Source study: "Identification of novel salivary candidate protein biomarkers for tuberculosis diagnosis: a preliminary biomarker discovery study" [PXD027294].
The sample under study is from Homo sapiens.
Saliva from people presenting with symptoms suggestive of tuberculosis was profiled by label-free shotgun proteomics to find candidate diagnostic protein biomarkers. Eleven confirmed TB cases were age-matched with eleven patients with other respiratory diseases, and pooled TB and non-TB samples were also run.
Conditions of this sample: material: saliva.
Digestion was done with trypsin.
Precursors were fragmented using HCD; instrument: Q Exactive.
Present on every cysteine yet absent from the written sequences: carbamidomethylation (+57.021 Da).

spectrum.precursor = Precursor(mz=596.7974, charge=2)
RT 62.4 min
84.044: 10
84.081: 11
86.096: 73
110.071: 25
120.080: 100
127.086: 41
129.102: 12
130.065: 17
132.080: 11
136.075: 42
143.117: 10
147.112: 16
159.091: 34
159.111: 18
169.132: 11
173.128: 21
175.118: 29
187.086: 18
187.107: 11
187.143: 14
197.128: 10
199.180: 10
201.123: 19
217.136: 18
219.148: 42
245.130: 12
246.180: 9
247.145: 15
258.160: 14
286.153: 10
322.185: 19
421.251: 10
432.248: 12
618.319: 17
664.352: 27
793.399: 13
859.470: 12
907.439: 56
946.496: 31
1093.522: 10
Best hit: VWNEGWFVR
Match probability: 99%
Formula: C58H77N15O13 | Theoretical neutral mass: 1191.5825 Da | Share of listed intensity explained: 35% | Backbone bonds with an ion: 6 of 8 | Protein match: Protein-glutamine gamma-glutamyltransferase E (TGM3, Q08188) | Location: 332-340 | Taxon: Homo sapiens | Peptide ends: one end was not made by the enzyme | Order not fixed by the main ion series: G5-W6, F7-V8
Annotated peaks:
84.044: immonium E-H2O
120.080: immonium F
159.091: immonium W
175.118: y_1
258.160: a_2
286.153: b_2
421.251: y_3
664.352: y_5
793.399: y_6
907.439: y_7
1093.522: y_8